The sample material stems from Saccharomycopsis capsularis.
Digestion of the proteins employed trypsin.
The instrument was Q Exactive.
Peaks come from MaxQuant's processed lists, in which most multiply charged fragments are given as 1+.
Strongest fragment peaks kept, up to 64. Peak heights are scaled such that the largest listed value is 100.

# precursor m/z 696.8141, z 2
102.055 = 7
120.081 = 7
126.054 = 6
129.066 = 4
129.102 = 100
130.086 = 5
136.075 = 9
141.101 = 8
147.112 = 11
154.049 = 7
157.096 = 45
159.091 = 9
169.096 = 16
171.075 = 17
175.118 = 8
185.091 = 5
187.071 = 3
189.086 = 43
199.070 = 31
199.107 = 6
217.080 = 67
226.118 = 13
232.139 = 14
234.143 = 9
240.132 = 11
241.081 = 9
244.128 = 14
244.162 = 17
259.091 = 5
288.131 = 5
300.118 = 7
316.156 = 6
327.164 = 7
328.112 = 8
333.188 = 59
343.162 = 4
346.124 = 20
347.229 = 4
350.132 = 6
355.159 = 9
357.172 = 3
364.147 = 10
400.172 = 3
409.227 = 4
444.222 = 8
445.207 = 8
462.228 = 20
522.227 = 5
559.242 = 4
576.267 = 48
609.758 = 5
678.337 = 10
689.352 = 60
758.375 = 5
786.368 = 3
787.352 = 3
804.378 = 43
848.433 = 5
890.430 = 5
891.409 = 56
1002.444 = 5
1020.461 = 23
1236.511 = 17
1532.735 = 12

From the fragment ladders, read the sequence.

With m/z 696.8141 and charge 2+, the precursor has a neutral mass of 1391.614 Da.

The y ions, taken from the C-terminus, build up from water plus a proton (19.018):
y1 175.118: +156.100 = R
y2 232.139: +57.021 = G
y3 333.188: +101.049 = T
y4 462.228: +129.040 = E
y5 576.267: +114.039 = N
y6 689.352: +113.085 = L/I
y7 804.378: +115.026 = tentatively D
y8 891.409: +87.031 = S
y9 1020.461: +129.052 = E
Gap from the last y ion to MH+: 372.16 = tentatively W + W

b ladder, read from the N-terminal end, beginning with a proton (1.007):
b(n) 157.096: +156.089 = a gap that could be R, or G + V
b(n) 244.128: +87.032 = S

The complement of y 1020.461 lies 129.04 from b 244.128: E

Result: <156.089>SEES<115.026>LNETGR, incomplete where a mass is shown. L stands for leucine or isoleucine, which have the same mass.

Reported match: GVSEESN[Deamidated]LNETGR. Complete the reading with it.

156.089: GV, 156.090 by calculation
115.026: N[Deamidated], 115.027 by calculation
Peptide mass: 1391.616 Da (calculated).

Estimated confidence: near certain
Peak labels:
  102.06 E immonium
  129.10 a2
  157.10 b2
  175.12 y1
  189.09 SE-CO internal
  199.07 SE-H2O internal
  217.08 SE internal
  226.12 b3-H2O
  232.14 y2
  241.08 EE-H2O internal
  244.13 b3
  259.09 EE internal
  316.16 y3-NH3
  328.11 SEE-H2O internal
  333.19 y3
  343.16 N[Deamidated]LN internal
  346.12 SEE internal
  355.16 b4-H2O
  357.17 LNE internal
  444.22 y4-H2O
  445.21 y4-NH3
  462.23 y4
  559.24 y5-NH3
  576.27 y5
  609.76 y11-H2O^2+
  689.35 y6
  786.37 y7-H2O
  787.35 y7-NH3
  804.38 y7
  891.41 y8
  1002.44 y9-H2O
  1020.46 y9
  1236.51 y11